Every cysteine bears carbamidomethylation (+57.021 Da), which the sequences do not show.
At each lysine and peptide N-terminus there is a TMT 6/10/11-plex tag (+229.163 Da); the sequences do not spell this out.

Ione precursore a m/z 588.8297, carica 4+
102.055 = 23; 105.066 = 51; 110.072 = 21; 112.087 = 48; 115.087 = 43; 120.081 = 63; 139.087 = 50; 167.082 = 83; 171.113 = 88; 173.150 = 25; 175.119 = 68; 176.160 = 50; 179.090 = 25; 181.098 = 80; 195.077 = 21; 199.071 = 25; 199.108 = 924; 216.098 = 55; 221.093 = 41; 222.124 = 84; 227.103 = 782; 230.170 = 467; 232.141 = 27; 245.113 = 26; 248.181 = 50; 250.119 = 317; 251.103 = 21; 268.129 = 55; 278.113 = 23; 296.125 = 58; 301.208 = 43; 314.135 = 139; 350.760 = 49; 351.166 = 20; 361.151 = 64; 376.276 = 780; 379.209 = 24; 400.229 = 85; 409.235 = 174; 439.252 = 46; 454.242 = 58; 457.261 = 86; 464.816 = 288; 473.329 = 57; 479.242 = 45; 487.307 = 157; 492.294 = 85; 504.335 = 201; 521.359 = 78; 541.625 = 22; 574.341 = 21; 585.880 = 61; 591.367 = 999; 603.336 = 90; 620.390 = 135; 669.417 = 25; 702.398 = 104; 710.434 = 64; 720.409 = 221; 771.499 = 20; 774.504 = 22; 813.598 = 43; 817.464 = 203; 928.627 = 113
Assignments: 376.276 = y1 +K; 504.335 = y2 +Q; 591.367 = y3 +S; 720.409 = y4 +E; 817.464 = y5 +P; 409.235 = y5 2+; 350.760 = b2 2+ +KL; 813.598 = b3 +I; 928.627 = b4 +D; 464.816 = b4 2+; 521.359 = b5 2+ +L; 585.880 = b6 2+ +E; 487.307 = y2-NH3; 574.341 = y3-NH3; 702.398 = y4-H2O; 400.229 = y5-H2O 2+; 620.390 = b7-H3PO4 2+; 171.113 = internal PT-CO; 181.098 = internal PT-H2O; 199.108 = internal PT; 216.098 = internal SQ; 227.103 = internal PE; 296.125 = internal PES-H2O; 314.135 = internal PES; 102.055 = E immonium; 230.170 = tag ion
First choice: KLIDLES(ph)PTPESQK - 95%
Chemical formula: C93[13C]12H178N20[15N]3O34P
Calculated monoisotopic mass: 2351.2958 Da
Mass error: -2.6 ppm
Explained intensity: 76%
Cleavages seen: 10 of 13
Source protein: Signal-induced proliferation-associated 1-like protein 1 (SIPA1L1, O43166)
Order taken from the database: K1-L2, S7-T9

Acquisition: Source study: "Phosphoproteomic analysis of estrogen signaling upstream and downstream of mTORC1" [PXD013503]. The sample is from Homo sapiens. The peptides were measured on Q Exactive.